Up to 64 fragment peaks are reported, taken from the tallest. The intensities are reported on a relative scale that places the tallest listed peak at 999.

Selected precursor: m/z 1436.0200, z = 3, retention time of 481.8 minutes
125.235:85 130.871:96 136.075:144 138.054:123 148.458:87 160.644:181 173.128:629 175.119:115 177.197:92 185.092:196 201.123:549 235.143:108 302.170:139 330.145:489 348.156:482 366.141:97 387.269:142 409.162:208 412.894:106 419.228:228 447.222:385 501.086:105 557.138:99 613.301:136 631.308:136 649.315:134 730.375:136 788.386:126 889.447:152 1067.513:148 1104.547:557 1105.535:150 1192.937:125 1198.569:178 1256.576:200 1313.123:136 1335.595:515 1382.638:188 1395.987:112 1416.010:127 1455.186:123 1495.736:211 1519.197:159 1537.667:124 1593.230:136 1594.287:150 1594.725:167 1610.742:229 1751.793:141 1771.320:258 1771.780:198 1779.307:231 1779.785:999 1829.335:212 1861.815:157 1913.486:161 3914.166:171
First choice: SLTPSYVGSNDFEN(+0.98)AVLDYVIC(+57.02)HLDLYDSQSSVNDVIR
ID confidence: leaning
Other contenders: SLTPSYVGSNDFENAVLDYVIC(+57.02)HLDLYDSQSSVNDVIR isolated at M+1 - doubtful
The 1 Da shift has two readings: isotope or deamidation.
Protein: Mitochondria-eating protein (SPATA18, Q8TC71); Protein positions: 360-397
Fragment ions (top candidate): 175.119 y1+, 387.269 y3+, 1104.547 y10+, 1382.638 y12+, 1495.736 y13+, 1610.742 y14+, 1067.513 y18++, 1198.569 y20++, 1455.186 y25++, 1593.230 y27++, 1779.785 y31++, 1829.335 y32++, 201.123 b2+, 302.170 b3+, 649.315 b6+, 1771.320 y31-NH3++, 631.308 b6-H2O+, 730.375 b7-H2O+, 173.128 a2+, 185.092 internal PS, 447.222 internal PSYV, 136.075 immonium Y

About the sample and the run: Organism: Homo sapiens. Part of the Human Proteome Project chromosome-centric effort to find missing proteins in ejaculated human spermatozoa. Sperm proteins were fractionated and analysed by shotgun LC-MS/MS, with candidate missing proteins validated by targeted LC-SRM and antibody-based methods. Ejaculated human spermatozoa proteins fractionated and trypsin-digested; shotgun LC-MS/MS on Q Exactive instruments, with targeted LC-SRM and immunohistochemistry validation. Conditions of this sample: material: ejaculated spermatozoa. Protease for the digest: trypsin. The technique used to fragment the peptides was HCD.